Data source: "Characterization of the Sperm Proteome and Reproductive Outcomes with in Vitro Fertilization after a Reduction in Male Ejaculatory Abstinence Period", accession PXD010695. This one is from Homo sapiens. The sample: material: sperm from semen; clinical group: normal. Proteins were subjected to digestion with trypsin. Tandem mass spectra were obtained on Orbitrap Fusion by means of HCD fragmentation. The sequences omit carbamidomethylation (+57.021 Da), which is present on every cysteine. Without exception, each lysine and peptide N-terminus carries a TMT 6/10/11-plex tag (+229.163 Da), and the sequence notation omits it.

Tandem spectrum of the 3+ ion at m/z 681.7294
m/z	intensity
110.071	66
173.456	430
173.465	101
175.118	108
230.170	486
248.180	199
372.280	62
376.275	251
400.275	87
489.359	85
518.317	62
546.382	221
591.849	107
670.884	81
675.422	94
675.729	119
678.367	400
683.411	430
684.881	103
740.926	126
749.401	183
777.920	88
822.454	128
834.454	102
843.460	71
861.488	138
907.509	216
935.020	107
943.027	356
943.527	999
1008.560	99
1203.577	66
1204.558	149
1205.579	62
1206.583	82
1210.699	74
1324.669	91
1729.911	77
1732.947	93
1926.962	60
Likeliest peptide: GIYDKFGEEGLK
Match confidence: 99%
Modified residues: only the fixed ones | Molecular formula: C86[13C]12H154N17[15N]3O26 | Theoretical neutral mass: 2042.1657 Da | Bond coverage: 9 of 11 | Species: Homo sapiens | Measured neutral mass: 2042.166 Da | Order not shown by the fragments: G1-I2, G7-E8
Fragment assignments: 230.17 tag ion | 683.41 y8++ | 678.37 b4 | 376.28 y1 | 546.38 y3 | 749.40 b9++ | 861.49 y6 | 822.45 y10++ | 740.93 y9++ | 675.73 p-H2O+++ | 591.85 b6++ | 684.88 b8++ | 834.45 b11++ | 1008.56 y7 | 675.42 y4 | 777.92 b10++ | 400.28 b2 | 489.36 y2 | 518.32 b5++ | 372.28 a2